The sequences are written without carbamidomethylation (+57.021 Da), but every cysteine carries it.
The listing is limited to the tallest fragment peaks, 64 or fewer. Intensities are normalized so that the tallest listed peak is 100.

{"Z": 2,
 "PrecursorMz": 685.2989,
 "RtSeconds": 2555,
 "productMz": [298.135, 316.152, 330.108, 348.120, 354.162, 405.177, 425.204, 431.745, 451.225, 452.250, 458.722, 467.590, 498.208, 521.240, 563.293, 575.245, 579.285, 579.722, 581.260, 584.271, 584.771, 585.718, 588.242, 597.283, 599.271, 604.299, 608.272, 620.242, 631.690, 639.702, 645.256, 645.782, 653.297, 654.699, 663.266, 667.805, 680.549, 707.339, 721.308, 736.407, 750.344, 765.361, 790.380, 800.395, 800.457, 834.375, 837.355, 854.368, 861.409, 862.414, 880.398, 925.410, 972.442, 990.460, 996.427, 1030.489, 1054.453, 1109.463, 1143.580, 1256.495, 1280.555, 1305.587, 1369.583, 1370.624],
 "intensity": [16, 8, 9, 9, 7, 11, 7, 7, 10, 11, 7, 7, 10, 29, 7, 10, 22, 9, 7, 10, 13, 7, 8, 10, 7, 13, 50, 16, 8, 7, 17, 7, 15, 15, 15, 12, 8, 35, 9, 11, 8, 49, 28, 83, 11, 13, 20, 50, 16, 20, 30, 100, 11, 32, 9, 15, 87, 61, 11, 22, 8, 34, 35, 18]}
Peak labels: 925.410 = y8+; 1054.453 = y9+; 1109.463 = b10+; 608.272 = y5+; 854.368 = y7+; 707.339 = y6+; 990.460 = y9-CH4SO+; 521.240 = y4+; 790.380 = y7-CH4SO+; 837.355 = y7-NH3+; 645.256 = b6-H2O+; 861.409 = y8-CH4SO+; 298.135 = b3-H2O+; 663.266 = b6+; 584.771 = y10++ isotope; 584.271 = y10++; 348.120 = int. EAM[+15.9949]; 316.152 = b3+; 599.271 = b6-CH4SO+
Peptide: DSIEAM[+15.9949]VSEMNK - 0.99
Mods: oxidation on M6
Elemental formula: C54H92N14O23S2
Bond coverage: 8 of 11

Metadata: Whole fluids stacked on NuPAGE gel and in-gel trypsin digested; HPLC fractions digested in solution. nanoLC on Aurora C18 column with 120 min (fluids) or 40 min (fractions) gradient, timsTOF Pro PASEF DDA. Protease for the digest: trypsin. MS instrument: timsTOF Pro.